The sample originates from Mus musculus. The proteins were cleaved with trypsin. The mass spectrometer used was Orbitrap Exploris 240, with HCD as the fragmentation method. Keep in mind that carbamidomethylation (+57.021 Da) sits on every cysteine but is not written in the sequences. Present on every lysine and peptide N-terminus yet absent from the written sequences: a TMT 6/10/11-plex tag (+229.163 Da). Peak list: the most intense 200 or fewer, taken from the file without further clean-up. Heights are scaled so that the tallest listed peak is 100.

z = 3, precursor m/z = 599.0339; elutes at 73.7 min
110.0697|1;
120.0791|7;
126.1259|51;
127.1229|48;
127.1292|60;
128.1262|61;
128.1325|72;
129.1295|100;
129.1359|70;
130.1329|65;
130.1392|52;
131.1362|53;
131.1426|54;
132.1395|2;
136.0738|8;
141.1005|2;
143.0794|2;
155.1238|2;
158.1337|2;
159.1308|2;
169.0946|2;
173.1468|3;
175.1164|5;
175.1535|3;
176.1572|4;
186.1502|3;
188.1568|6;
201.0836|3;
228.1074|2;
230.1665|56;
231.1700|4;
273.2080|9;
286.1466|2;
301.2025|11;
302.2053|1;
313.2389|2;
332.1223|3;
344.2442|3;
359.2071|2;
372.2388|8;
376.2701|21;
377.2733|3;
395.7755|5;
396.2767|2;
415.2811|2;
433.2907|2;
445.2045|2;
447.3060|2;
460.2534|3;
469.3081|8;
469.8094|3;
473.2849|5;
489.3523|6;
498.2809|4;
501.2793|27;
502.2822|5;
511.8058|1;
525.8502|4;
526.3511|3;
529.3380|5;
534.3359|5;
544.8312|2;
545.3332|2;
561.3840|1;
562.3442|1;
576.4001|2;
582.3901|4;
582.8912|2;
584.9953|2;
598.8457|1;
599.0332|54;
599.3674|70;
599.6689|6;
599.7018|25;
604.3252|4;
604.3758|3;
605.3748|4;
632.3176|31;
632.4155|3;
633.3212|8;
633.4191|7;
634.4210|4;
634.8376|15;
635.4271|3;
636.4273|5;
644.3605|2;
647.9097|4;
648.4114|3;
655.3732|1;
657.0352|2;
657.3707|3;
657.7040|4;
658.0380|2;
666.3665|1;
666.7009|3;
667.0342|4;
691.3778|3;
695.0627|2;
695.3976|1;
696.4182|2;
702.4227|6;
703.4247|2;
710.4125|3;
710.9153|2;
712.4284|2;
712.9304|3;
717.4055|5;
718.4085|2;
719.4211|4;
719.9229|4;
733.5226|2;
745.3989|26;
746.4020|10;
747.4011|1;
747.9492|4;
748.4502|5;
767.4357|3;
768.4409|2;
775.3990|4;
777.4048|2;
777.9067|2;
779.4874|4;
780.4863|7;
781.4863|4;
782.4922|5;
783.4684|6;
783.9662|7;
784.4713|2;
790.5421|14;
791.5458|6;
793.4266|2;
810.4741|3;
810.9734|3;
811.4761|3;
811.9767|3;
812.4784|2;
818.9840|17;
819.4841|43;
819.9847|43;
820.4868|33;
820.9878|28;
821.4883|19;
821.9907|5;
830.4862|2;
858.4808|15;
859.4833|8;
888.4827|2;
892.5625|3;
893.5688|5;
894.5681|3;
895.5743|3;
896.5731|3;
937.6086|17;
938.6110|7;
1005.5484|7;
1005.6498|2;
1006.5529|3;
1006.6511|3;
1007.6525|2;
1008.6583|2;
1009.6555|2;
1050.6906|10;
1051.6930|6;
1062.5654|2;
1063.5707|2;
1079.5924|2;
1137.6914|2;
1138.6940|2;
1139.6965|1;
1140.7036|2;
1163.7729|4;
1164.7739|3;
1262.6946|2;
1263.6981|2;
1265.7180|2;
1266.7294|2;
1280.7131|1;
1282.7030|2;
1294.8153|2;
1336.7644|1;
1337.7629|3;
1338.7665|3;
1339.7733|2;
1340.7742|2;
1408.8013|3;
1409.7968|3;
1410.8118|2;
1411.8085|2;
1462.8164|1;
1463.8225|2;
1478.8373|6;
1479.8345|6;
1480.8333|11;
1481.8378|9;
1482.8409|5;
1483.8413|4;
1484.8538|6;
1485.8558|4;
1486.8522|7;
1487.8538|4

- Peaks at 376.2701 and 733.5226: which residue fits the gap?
  The match is lysine (K) with a TMT 6/10/11-plex tag: gap 357.2525, residue mass 357.2579.

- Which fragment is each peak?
  - y1 +K, 376.2701
- y2 +K, 733.5226
- y3 +G, 790.5421
- y3²⁺, 395.7755
- y4 +F, 937.6086
- y4²⁺, 469.3081
- y5 +L, 1050.6906
- y5²⁺, 525.8502
- y6 +L, 1163.7729
- y6²⁺, 582.3901
- y7 +M, 1294.8153
- y7²⁺, 647.9097
- y8²⁺ +E, 712.4284
- y9²⁺ +A, 747.9492
- b1 +A, 301.2025
- b2 +A, 372.2388
- b3 +E, 501.2793
- b4 +M, 632.3176
- b5 +L, 745.3989
- b6 +L, 858.4808
- b7 +F, 1005.5484
- b8 +G, 1062.5654
- b9²⁺ +K, 710.4125
- a1, 273.2080
- a2, 344.2442
- a3, 473.2849
- a4, 604.3252
- a5, 717.4055
- a6, 830.4862
- precursor³⁺, 599.0332
- internal AEM, 332.1223
- internal AEML, 445.2045
- internal FGK, 562.3442
- immonium F, 120.0791
- whole tag, 230.1665
- reporter, 126.1259
- reporter, 127.1229
- reporter, 127.1292
- reporter, 128.1262
- reporter, 128.1325
- reporter, 129.1295
- reporter, 129.1359
- reporter, 130.1329
- reporter, 130.1392
- reporter, 131.1362
- reporter, 131.1426
- reporter+i, 132.1395
- whole tag+i, 231.1700
- b1+i, 302.2053
- y1+i, 377.2733
- y3²⁺+i, 396.2767
- y4²⁺+i, 469.8094
- b3+i, 502.2822
- y5²⁺+i, 526.3511
- y6²⁺+i, 582.8912
- precursor³⁺+i, 599.3674
- precursor³⁺+2i, 599.7018
- b4+i, 633.3212
- y7²⁺+i, 648.4114
- b9²⁺+i, 710.9153
- y8²⁺+i, 712.9304
- a5+i, 718.4085
- b5+i, 746.4020
- b5+2i, 747.4011
- y9²⁺+i, 748.4502
- y3+i, 791.5458
- b6+i, 859.4833
- y4+i, 938.6110
- b7+i, 1006.5529
- y5+i, 1051.6930
- b8+i, 1063.5707
- y6+i, 1164.7739

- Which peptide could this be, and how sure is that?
  AAEMLLFGKK (prob. 99%)

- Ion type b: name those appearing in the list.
  b1, b2, b3, b4, b5, b6, b7, b8 and b9.

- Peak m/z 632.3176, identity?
  The ion observed at m/z 632.3176 is b4. It represents the first 4 residues (AAEM), charge 1+.